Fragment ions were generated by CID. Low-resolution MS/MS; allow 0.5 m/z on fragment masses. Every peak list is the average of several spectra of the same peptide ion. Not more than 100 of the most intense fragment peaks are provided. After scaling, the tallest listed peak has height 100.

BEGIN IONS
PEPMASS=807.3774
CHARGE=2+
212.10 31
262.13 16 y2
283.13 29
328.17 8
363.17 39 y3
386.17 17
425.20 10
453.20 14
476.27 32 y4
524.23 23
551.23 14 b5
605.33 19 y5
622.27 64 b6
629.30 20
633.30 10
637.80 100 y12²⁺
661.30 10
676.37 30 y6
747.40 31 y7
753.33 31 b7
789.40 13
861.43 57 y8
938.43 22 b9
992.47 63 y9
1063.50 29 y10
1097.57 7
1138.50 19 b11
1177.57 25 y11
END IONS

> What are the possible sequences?
Q(pyro)DLPNAMNAAEITDK, near certain, 99%

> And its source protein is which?
ADP-ribosylation factor 1 (Arf1, P84079), residues 128 to 142; the same sequence is also encoded elsewhere (other genes: 2).

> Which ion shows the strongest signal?
Peak m/z 637.80 -> y12²⁺: the last 12 residues (PNAMNAAEITDK), charge 2+.

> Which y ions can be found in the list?
y2, y3, y4, y5, y6, y7, y8, y9, y10, y11 and y12.

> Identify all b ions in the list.
b5, b6, b7, b9 and b11.